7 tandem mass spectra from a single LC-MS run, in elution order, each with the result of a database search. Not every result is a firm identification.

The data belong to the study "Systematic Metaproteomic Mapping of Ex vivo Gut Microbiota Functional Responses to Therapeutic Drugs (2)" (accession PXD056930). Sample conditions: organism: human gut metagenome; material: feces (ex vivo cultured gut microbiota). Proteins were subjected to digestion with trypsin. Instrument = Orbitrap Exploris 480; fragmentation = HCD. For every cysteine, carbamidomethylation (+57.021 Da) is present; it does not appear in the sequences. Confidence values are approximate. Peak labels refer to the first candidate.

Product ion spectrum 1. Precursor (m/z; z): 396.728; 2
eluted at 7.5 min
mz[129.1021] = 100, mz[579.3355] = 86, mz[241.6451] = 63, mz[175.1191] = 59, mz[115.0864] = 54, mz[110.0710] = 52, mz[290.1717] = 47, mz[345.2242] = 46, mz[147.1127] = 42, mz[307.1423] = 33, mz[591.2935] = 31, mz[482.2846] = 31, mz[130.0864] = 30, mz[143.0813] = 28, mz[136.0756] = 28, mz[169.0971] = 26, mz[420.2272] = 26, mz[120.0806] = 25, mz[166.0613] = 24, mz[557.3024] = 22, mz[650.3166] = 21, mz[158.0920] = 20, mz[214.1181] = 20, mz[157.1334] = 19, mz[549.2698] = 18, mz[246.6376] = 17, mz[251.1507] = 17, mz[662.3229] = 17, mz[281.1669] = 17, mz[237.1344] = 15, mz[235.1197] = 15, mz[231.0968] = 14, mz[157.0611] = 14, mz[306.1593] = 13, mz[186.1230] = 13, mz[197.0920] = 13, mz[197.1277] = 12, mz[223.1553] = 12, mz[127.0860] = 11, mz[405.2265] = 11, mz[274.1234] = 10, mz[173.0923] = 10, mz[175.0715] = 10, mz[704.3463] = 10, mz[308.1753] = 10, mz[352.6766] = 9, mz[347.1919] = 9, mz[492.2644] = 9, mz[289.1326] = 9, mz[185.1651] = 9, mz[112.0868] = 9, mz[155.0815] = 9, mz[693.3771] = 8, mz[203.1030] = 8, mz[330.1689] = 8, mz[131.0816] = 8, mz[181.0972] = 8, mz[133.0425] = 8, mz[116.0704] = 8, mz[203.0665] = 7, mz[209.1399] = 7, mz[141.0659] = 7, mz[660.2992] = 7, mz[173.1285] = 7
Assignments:
| m/z | ion |
|---|---|
| 175.1191 | y1 +R |
| 345.2242 | y3 +GI |
| 482.2846 | y4 +H |
| 241.6451 | y4²⁺ |
| 579.3355 | y5 +P |
| 290.1717 | y5²⁺ |
| 693.3771 | y6 +N |
| 347.1919 | y6²⁺ |
| 214.1181 | b2 +VN |
| 158.0920 | y1-NH3 |
| 197.0920 | b2-NH3 |
| 186.1230 | a2 |
| 405.2265 | internal PHGI |
| 110.0710 | imm. H |
| 112.0868 | imm. R-NH3 |
Proposed sequence: VNPHGIR - 0.45; alternatively VNPHGLR - 0.45
I/L variants: identical fragment masses.

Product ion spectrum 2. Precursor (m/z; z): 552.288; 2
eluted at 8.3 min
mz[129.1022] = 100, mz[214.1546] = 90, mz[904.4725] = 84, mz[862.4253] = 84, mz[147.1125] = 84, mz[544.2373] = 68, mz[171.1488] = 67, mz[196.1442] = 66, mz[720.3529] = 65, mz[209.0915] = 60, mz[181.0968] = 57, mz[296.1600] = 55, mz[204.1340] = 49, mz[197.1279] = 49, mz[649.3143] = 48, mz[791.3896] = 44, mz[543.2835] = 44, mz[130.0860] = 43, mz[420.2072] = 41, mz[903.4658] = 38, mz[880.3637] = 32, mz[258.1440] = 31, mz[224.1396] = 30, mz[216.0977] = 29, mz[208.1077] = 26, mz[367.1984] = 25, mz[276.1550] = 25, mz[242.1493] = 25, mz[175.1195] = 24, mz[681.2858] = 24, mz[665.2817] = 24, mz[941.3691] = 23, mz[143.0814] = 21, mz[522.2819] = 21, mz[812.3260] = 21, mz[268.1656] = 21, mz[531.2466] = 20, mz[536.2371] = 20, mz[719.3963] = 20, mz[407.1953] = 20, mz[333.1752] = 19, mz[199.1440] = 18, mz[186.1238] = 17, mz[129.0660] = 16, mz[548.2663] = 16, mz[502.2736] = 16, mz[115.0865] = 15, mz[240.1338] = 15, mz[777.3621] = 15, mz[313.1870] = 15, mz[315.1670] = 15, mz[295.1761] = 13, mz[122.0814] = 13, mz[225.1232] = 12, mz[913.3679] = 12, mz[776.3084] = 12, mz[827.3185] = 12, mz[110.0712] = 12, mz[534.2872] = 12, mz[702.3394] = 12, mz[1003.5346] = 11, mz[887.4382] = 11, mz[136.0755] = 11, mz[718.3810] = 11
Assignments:
| m/z | ion |
|---|---|
| 147.1125 | y1 +K |
| 204.1340 | y2 +G |
| 333.1752 | y3 +E |
| 420.2072 | y4 +S |
| 548.2663 | y5 +Q |
| 649.3143 | y6 +T |
| 720.3529 | y7 +A |
| 791.3896 | y8 +A |
| 862.4253 | y9 +A |
| 242.1493 | b2 +QL |
| 313.1870 | b3 +A |
| 129.1022 | y1-H2O |
| 130.0860 | y1-NH3 |
| 186.1238 | y2-H2O |
| 315.1670 | y3-H2O |
| 702.3394 | y7-H2O |
| 224.1396 | b2-H2O |
| 225.1232 | b2-NH3 |
| 295.1761 | b3-H2O |
| 296.1600 | b3-NH3 |
| 367.1984 | b4-NH3 |
| 214.1546 | a2 |
| 543.2835 | p-H2O²⁺ |
| 115.0865 | internal AA-CO |
| 143.0814 | internal AA |
| 216.0977 | internal QS |
Proposed sequence: QLAAATQSEGK - 0.99
Modifications: none | Elemental formula: C45H78N14O18 | Residues the ladder does not order: Q1-L2

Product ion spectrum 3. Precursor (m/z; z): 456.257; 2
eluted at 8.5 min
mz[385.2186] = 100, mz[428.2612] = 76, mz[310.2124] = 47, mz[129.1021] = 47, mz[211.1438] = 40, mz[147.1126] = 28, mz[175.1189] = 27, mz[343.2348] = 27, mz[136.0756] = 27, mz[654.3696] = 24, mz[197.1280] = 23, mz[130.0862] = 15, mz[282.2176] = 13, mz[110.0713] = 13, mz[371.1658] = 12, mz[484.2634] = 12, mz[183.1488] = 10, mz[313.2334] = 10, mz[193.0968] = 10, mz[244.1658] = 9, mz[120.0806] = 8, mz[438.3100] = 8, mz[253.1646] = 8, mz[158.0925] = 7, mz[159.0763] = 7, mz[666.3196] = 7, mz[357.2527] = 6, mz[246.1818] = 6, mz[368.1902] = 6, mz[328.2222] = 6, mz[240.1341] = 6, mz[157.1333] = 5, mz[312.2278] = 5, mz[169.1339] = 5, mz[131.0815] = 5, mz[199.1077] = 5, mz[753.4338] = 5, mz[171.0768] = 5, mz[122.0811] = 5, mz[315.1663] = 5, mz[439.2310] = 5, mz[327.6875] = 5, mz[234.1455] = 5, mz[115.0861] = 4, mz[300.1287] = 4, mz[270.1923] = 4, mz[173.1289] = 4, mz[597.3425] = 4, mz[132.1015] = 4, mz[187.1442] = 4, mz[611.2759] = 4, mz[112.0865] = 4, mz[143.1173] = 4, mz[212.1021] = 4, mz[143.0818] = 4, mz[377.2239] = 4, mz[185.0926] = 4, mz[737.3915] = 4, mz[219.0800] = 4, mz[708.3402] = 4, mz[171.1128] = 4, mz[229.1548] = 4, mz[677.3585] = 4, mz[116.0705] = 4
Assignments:
| m/z | ion |
|---|---|
| 175.1189 | y1 +R |
| 484.2634 | y4 +AHT |
| 597.3425 | y5 +I |
| 654.3696 | y6 +G |
| 327.6875 | y6²⁺ |
| 753.4338 | y7 +V |
| 377.2239 | y7²⁺ |
| 159.0763 | b2 +GT |
| 315.1663 | b4 +VG |
| 737.3915 | b8 |
| 158.0925 | y1-NH3 |
| 240.1341 | b3-H2O |
| 131.0815 | a2 |
| 110.0713 | imm. H |
| 112.0865 | imm. R-NH3 |
Proposed sequence: GTVGIAHTR - 0.99
Modifications: none | Elemental formula: C38H66N14O12 | Residues the ladder does not order: G1-T2, A6-T8

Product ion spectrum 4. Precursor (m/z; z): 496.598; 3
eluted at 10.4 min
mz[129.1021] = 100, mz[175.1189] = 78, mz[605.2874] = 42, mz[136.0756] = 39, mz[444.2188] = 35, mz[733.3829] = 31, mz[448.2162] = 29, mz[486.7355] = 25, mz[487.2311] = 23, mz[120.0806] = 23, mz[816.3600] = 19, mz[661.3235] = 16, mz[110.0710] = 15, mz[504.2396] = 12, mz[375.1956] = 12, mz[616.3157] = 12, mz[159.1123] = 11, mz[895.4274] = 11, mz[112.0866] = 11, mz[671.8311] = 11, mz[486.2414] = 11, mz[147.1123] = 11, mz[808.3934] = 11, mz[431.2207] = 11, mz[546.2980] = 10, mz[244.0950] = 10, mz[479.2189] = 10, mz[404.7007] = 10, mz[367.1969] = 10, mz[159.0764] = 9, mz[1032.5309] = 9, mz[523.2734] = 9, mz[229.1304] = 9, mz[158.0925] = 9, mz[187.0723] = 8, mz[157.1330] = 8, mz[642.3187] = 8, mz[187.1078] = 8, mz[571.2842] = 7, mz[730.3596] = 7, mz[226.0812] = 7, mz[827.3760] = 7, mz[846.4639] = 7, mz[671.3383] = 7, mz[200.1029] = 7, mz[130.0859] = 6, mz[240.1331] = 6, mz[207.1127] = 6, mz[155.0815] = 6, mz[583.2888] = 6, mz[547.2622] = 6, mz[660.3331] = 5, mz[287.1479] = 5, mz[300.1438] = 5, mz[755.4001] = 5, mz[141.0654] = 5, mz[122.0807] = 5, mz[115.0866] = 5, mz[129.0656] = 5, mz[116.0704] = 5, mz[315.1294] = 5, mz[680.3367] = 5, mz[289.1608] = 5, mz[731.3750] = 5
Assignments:
| m/z | ion |
|---|---|
| 175.1189 | y1 +R |
| 375.1956 | y3 +AE |
| 504.2396 | y4 +E |
| 605.2874 | y5 +T |
| 733.3829 | y6 +K |
| 367.1969 | y6²⁺ |
| 846.4639 | y7 +I |
| 1032.5309 | y9 +DA |
| 616.3157 | y11²⁺ +AQ |
| 680.3367 | y12²⁺ +Q |
| 571.2842 | b5 |
| 642.3187 | b6 +A |
| 755.4001 | b7 +I |
| 158.0925 | y1-NH3 |
| 671.3383 | y12-H2O²⁺ |
| 671.8311 | y12-NH3²⁺ |
| 240.1331 | b2-NH3 |
| 120.0806 | b2-H2O²⁺ |
| 315.1294 | internal AQD |
| 112.0866 | imm. R-NH3 |
Proposed sequence: KQAQDAIKTEAER - 0.99
Modifications: none | Elemental formula: C61H106N20O23 | Residues the ladder does not order: A3-Q4, A11-E12

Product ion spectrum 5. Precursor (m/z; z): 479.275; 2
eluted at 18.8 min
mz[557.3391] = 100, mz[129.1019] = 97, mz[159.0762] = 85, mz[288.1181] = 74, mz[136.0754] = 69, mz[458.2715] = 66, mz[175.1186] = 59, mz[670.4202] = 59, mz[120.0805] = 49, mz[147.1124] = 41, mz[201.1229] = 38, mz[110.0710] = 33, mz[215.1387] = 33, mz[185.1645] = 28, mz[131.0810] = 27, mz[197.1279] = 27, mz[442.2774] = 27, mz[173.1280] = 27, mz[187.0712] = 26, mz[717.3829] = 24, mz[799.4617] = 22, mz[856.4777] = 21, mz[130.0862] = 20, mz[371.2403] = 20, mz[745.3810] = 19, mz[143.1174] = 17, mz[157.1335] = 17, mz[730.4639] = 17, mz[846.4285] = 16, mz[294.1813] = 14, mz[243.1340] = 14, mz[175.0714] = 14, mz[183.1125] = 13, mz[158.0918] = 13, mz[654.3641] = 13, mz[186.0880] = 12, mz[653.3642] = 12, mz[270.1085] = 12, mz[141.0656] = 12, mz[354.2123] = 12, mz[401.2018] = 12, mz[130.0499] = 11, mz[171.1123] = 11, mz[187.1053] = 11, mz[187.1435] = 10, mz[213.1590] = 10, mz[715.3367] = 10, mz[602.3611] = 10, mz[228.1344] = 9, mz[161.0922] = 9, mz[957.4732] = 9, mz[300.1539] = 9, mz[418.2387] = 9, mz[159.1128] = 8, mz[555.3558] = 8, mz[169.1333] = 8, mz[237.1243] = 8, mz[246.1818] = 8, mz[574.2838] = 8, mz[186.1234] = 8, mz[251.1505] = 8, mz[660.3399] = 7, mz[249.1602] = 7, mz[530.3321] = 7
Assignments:
| m/z | ion |
|---|---|
| 175.1186 | y1 +R |
| 371.2403 | y3 +PV |
| 458.2715 | y4 +S |
| 557.3391 | y5 +V |
| 670.4202 | y6 +I |
| 799.4617 | y7 +E |
| 856.4777 | y8 +G |
| 159.0762 | b2 +TG |
| 288.1181 | b3 +E |
| 401.2018 | b4 +I |
| 158.0918 | y1-NH3 |
| 354.2123 | y3-NH3 |
| 141.0656 | b2-H2O |
| 270.1085 | b3-H2O |
| 131.0810 | a2 |
| 300.1539 | internal GEI |
Proposed sequence: TGEIVSPVR - 0.99
Modifications: none | Elemental formula: C41H72N12O14 | Residues the ladder does not order: P7-V8

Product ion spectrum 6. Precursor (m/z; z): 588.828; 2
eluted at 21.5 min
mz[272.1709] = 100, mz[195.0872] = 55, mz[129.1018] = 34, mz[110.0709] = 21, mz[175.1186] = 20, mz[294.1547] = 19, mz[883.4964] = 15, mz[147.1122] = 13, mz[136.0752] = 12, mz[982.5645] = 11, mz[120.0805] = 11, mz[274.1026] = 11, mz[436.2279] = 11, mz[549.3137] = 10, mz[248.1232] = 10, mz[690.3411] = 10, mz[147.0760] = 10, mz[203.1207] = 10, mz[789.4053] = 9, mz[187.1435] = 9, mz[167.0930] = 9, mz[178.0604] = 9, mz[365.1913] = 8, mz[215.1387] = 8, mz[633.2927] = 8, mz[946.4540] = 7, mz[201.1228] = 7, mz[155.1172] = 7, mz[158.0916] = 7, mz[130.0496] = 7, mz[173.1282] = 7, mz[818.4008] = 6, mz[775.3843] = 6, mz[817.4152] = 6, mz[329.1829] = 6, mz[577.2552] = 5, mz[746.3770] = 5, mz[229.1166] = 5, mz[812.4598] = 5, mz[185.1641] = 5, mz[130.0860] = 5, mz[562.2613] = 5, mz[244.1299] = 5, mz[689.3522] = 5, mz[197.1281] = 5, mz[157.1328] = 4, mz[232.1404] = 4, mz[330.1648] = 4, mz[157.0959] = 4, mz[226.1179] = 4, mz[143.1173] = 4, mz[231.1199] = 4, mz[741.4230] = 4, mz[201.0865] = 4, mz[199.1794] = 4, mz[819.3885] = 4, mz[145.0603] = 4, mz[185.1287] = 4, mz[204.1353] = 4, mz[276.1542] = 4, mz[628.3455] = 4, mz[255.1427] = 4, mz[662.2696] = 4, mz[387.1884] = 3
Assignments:
| m/z | ion |
|---|---|
| 175.1186 | y1 +R |
| 272.1709 | y2 +P |
| 628.3455 | y6 |
| 741.4230 | y7 +L |
| 812.4598 | y8 +A |
| 883.4964 | y9 +A |
| 982.5645 | y10 +V |
| 195.0872 | b2 +GH |
| 294.1547 | b3 +V |
| 365.1913 | b4 +A |
| 436.2279 | b5 +A |
| 549.3137 | b6 +L |
| 158.0916 | y1-NH3 |
| 255.1427 | y2-NH3 |
| 167.0930 | a2 |
| 157.1328 | internal AL-CO |
| 185.1287 | internal AL |
| 110.0709 | imm. H |
Proposed sequence: GHVAALIGADPR - 0.99
Modifications: none | Elemental formula: C51H85N17O15 | Residues the ladder does not order: G1-H2, I7-D10

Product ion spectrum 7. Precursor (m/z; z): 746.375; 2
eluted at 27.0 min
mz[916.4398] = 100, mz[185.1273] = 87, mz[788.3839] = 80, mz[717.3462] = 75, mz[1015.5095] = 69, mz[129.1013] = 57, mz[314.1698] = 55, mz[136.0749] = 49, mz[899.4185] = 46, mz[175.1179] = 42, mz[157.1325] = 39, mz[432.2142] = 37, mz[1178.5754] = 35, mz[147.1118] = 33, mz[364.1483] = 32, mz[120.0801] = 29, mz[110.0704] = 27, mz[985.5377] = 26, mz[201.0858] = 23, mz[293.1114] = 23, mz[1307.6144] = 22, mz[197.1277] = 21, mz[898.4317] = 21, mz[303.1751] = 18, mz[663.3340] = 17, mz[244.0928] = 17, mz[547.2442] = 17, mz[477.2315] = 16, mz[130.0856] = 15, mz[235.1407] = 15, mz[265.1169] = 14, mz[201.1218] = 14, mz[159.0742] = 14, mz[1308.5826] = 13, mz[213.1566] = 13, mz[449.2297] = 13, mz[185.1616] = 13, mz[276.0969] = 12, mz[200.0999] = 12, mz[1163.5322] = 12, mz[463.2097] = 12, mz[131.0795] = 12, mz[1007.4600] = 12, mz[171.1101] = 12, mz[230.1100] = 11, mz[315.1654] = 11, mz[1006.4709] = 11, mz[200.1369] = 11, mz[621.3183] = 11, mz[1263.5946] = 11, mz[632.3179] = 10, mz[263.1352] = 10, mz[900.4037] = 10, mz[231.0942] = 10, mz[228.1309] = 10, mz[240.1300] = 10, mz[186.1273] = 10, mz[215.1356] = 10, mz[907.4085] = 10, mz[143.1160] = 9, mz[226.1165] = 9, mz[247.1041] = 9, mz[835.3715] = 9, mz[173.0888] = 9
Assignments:
| m/z | ion |
|---|---|
| 175.1179 | y1 +R |
| 303.1751 | y3 +GA |
| 432.2142 | y4 +E |
| 547.2442 | y5 +D |
| 717.3462 | y7 +GI |
| 788.3839 | y8 +A |
| 916.4398 | y9 +Q |
| 1015.5095 | y10 +V |
| 1178.5754 | y11 +Y |
| 1307.6144 | y12 +E |
| 185.1273 | b2 +IA |
| 314.1698 | b3 +E |
| 477.2315 | b4 +Y |
| 898.4317 | y9-H2O |
| 899.4185 | y9-NH3 |
| 157.1325 | a2 |
| 143.1160 | internal GI-CO |
| 171.1101 | internal GI |
| 200.0999 | internal QA |
| 200.1369 | internal VQ-CO |
| 201.0858 | internal AE |
| 228.1309 | internal VQ |
| 235.1407 | internal YV-CO |
| 263.1352 | internal YV |
| 265.1169 | internal EY-CO |
| 293.1114 | internal EY |
| 364.1483 | internal AEY |
| 136.0749 | imm. Y |
Proposed sequence: IAEYVQAGIDEGAR - 0.99
Modifications: none | Elemental formula: C64H102N18O23 | Residues the ladder does not order: I1-A2, G8-I9, G12-A13